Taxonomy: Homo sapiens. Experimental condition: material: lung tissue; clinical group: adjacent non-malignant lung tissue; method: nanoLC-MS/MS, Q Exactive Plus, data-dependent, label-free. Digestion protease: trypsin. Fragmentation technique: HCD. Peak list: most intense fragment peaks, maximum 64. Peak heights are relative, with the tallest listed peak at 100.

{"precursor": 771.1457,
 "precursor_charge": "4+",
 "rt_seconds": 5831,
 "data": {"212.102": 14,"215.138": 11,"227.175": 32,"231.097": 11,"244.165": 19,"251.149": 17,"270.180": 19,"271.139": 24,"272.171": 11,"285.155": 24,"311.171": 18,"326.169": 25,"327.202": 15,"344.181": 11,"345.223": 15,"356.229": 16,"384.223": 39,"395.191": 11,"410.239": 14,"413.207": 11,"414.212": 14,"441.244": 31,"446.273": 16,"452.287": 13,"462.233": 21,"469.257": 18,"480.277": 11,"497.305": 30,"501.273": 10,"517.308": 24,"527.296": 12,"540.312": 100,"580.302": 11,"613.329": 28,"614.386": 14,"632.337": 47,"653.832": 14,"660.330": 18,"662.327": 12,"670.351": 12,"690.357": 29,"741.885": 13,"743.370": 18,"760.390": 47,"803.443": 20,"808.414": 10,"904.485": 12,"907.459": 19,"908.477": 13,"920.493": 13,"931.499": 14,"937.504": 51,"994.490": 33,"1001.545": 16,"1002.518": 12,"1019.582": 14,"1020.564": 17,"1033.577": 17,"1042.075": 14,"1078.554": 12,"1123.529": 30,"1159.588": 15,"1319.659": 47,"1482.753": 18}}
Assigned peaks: y3 +GLR at 345.223 | y4 +T at 446.273 | y5 +A at 517.308 | y6 +N(+0.98) at 632.337 | y7 +Q at 760.390 | y8 +F at 907.459 | y9 +S at 994.490 | y10 +E at 1123.529 | y12 +PV at 1319.659 | y12²⁺ at 660.330 | b2 +IH at 251.149 | b3 +Y at 414.212 | b4 +L at 527.296 | b5 +Y at 690.357 | b6 +L at 803.443 | b7 +Q at 931.499 | b9 +NN at 1159.588 | b9²⁺ at 580.302 | b10²⁺ +F at 653.832 | y7-NH3 at 743.370 | internal-PVE at 326.169 | internal-ITE at 344.181
Proposed peptide: IHYLYLQNNFITELPVESFQN(+0.98)ATGLR, almost certain, 99%
Modified residues: deamidation on N21; Elemental formula: C142H213N35O42; Precursor mass error: -2.3 ppm; Matched intensity: 38%; From protein: Prolargin (PRELP, P51888); Protein positions: 104-129; Neutral mass: 3080.554 Da; Order not shown by the fragments: I1-H2, I11-L14, P15-V16, G24-R26